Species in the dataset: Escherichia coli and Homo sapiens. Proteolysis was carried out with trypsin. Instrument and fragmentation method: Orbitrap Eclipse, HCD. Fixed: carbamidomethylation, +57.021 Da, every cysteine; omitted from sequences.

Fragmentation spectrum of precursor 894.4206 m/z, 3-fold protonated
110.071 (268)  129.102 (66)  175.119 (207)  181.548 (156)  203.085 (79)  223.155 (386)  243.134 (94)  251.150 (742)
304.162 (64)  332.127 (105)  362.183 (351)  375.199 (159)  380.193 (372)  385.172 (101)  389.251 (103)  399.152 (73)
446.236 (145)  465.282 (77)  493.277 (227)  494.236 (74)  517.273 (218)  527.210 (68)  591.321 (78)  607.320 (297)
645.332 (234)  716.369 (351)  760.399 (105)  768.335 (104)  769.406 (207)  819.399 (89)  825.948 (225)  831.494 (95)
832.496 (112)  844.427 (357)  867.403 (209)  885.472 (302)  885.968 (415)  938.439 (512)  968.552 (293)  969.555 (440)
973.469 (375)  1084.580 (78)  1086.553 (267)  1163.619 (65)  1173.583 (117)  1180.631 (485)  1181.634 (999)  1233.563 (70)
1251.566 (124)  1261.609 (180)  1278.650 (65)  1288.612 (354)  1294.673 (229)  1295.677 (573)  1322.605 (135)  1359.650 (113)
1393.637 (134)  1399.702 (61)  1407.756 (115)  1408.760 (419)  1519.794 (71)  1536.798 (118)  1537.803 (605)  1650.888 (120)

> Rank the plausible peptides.
MAEIGEHVAPSEAAN[Deamidated]SLEQAQAAAER [high]

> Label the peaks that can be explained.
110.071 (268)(H immonium)  129.102 (66)(?)  175.119 (207)(y1)  181.548 (156)(?)  203.085 (79)(b2)  223.155 (386)(?)  243.134 (94)(?)  251.150 (742)(?)
304.162 (64)(y2)  332.127 (105)(b3)  362.183 (351)(?)  375.199 (159)(y3)  380.193 (372)(?)  385.172 (101)(APSE internal)  389.251 (103)(?)  399.152 (73)(?)
446.236 (145)(y4)  465.282 (77)(?)  493.277 (227)(?)  494.236 (74)(?)  517.273 (218)(y5)  527.210 (68)(?)  591.321 (78)(?)  607.320 (297)(?)
645.332 (234)(y6)  716.369 (351)(y7)  760.399 (105)(?)  768.335 (104)(b7)  769.406 (207)(?)  819.399 (89)(?)  825.948 (225)(?)  831.494 (95)(?)
832.496 (112)(?)  844.427 (357)(y8)  867.403 (209)(b8)  885.472 (302)(?)  885.968 (415)(?)  938.439 (512)(b9)  968.552 (293)(?)  969.555 (440)(?)
973.469 (375)(y9)  1084.580 (78)(?)  1086.553 (267)(y10)  1163.619 (65)(?)  1173.583 (117)(y11)  1180.631 (485)(?)  1181.634 (999)(?)  1233.563 (70)(b12-H2O)
1251.566 (124)(b12)  1261.609 (180)(?)  1278.650 (65)(?)  1288.612 (354)(y12)  1294.673 (229)(?)  1295.677 (573)(?)  1322.605 (135)(b13)  1359.650 (113)(y13)
1393.637 (134)(b14)  1399.702 (61)(?)  1407.756 (115)(?)  1408.760 (419)(?)  1519.794 (71)(?)  1536.798 (118)(?)  1537.803 (605)(?)  1650.888 (120)(?)

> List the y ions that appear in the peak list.
y1, y2, y3, y4, y5, y6, y7, y8, y9, y10, y11, y12 and y13.